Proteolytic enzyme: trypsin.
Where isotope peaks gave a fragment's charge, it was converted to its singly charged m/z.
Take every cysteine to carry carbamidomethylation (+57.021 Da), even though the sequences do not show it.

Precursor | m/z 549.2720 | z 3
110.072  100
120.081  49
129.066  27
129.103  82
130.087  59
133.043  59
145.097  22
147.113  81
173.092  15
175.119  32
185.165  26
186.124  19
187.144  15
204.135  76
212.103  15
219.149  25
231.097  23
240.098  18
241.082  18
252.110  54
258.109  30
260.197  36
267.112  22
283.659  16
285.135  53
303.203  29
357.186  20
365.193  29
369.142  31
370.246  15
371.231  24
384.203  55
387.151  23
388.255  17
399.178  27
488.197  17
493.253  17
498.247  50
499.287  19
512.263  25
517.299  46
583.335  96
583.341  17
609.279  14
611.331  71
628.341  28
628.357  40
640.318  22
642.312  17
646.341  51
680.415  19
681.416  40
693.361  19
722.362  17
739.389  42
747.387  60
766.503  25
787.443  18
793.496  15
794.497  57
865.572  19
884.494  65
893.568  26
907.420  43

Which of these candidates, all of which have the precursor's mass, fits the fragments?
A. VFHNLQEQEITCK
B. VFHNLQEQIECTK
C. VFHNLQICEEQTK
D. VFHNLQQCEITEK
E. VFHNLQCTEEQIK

E fits best. Compare the matched b and y ions: 6 for A, 6 for B, 6 for C, 6 for D and 11 for E.

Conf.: 99%
Fragment ions: 147.113 is y1 | 260.197 is y2 | 388.255 is y3 | 517.299 is y4 | 646.341 is y5 | 747.387 is y6 | 907.420 is y7 | 384.203 is b3 | 498.247 is b4 | 611.331 is b5 | 739.389 is b6 | 129.103 is y1-H2O | 130.087 is y1-NH3 | 370.246 is y3-H2O | 371.231 is y3-NH3 | 499.287 is y4-H2O | 365.193 is y6-H2O++ | 722.362 is b6-NH3 | 219.149 is a2 | 583.335 is a5 | 231.097 is int. TE | 240.098 is int. EQ-H2O | 252.110 is int. HN | 258.109 is int. EQ | 285.135 is int. FH | 369.142 is int. EEQ-H2O | 387.151 is int. EEQ | 399.178 is int. FHN | 488.197 is int. TEEQ | 493.253 is int. HNLQ | 512.263 is int. FHNL | 110.072 is imm H | 120.081 is imm F | 133.043 is imm C(cam)